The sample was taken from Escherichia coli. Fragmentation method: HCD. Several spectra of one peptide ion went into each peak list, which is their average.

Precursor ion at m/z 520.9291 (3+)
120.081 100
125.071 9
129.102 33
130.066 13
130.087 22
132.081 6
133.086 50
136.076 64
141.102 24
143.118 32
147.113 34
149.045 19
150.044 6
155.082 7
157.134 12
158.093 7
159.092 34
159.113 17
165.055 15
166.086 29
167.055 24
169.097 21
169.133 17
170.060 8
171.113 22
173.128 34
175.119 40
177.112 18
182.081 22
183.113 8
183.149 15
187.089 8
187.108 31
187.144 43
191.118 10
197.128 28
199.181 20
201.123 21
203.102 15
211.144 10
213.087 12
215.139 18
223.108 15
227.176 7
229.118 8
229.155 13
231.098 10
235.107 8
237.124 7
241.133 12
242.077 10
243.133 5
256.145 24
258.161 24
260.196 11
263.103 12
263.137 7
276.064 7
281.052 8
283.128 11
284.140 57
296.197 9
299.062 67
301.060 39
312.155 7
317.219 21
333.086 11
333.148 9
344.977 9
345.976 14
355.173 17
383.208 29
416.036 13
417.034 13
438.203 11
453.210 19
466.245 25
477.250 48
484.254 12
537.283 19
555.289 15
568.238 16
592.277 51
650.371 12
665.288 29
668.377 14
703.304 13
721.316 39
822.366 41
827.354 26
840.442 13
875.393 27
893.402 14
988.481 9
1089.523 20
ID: APWVTLATEDC[Carbamidomethyl]GLK (very high)
Elemental formula: C69H109N17O22S
Share of listed intensity explained: 31%
Cleavages seen: 11 of 13
Assignments: y1-H2O (129.102), y1-NH3 (130.087), a2 (141.102), y1 (147.113), Imm-W (159.092), y3++ (159.113), b2 (169.097), y2 (260.196), y3 (317.219), int DC[Carbamidomethyl]G (333.086), b3 (355.173), int PWV (383.208), y8-H2O++ (438.203), y4 (477.250), int PWVT (484.254), b5-H2O (537.283), b5 (555.289), y5 (592.277), b6-H2O (650.371), b6 (668.377), y6-H2O (703.304), y6 (721.316), y7 (822.366), y8-H2O (875.393), y8 (893.402), y9-H2O (988.481), y10-H2O (1089.523)